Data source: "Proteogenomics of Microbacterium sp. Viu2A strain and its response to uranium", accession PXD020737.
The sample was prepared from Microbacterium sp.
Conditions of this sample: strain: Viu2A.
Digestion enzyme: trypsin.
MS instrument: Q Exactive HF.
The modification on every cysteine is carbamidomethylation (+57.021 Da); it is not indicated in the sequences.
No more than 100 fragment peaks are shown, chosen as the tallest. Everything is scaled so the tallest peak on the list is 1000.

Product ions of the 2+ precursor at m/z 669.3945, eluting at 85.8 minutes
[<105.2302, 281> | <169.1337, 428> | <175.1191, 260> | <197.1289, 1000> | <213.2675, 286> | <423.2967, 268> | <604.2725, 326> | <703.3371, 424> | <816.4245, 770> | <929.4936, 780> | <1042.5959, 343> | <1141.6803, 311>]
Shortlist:
- VPVILIVGEQDR [confident, 99%]
Monoisotopic mass: 1336.7715 Da
Precursor mass error: +2.2 ppm
Explained intensity: 90%
Cleavages seen: 7 of 11
Observed mass: 1336.774 Da
Interpreted peaks:
ion	m/z
y1	175.1191
y5	604.2725
y6	703.3371
y7	816.4245
y8	929.4936
y9	1042.5959
y10	1141.6803
b2	197.1289
a2	169.1337
internal PVIL	423.2967